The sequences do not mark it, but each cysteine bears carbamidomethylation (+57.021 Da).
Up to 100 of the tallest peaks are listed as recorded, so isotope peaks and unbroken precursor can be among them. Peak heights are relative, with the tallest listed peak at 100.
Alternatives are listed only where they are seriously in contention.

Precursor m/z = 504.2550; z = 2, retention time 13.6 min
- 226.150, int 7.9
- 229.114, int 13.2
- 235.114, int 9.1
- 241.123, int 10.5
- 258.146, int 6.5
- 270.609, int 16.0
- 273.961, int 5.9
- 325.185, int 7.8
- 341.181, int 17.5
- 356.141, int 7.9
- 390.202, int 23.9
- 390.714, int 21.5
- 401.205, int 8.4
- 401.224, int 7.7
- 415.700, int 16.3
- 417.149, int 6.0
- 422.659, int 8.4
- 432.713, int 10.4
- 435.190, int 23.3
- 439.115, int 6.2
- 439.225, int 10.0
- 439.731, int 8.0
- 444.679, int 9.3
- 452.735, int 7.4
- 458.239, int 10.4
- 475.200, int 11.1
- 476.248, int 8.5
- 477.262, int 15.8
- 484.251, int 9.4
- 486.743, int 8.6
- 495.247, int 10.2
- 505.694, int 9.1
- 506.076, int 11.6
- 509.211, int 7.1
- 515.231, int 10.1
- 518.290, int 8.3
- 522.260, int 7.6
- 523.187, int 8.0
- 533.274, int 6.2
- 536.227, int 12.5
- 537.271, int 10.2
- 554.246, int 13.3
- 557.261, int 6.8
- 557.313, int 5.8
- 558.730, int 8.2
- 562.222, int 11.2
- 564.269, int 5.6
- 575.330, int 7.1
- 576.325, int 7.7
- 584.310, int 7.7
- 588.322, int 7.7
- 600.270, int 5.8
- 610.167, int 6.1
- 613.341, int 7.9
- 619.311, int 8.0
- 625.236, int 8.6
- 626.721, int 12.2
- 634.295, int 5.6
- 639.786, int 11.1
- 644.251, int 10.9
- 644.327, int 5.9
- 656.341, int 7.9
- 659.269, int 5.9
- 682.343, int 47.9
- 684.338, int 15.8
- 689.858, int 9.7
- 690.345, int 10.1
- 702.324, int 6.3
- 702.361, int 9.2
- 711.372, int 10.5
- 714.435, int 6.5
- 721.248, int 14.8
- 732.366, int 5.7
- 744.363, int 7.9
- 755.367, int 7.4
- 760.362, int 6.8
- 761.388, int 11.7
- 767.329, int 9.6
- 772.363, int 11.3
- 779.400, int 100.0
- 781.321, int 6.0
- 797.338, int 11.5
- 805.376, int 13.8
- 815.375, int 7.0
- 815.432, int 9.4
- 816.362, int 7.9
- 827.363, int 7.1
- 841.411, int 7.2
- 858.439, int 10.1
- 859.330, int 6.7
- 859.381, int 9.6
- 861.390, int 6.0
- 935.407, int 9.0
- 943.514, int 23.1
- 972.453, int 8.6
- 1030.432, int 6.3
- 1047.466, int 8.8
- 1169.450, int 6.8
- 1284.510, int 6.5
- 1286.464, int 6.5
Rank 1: EVPKDYEK - 99%
Mods: none; Precursor error: -1.7 ppm; Bond coverage: 6 of 7; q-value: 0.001; Protein: Endoplasmic reticulum transmembrane helix translocase (cta4, O14072); Residues: 626-633; Taxon: Schizosaccharomyces pombe
Peak assignments:
229.114	b2
258.146	y2-H2O
341.181	int(PKD)
390.202	y6(2+)
439.225	y3
495.247	precursor-H2O(2+)
536.227	y4-H2O
554.246	y4
682.343	y5
732.366	b6
761.388	y6-H2O
779.400	y6
861.390	b7

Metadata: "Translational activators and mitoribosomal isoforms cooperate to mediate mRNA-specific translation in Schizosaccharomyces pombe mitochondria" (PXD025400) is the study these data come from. Derived from Schizosaccharomyces pombe 927. The study identifies translational activators (Cbp7, Cbp8) and partners controlling Cytb and Cox1 synthesis in fission yeast mitochondria. cMyc-tagged Cbp7, Mrh5 and Ppr4 were immunoprecipitated from mitochondrial extracts, with an untagged wild type as control, and co-purifying proteins were identified by LC-MS/MS. Conditions of this sample: material: mitochondria; extract: anti-cMyc immunoprecipitate. Digestion of the proteins employed trypsin. Measurements were performed with timsTOF Pro as the instrument.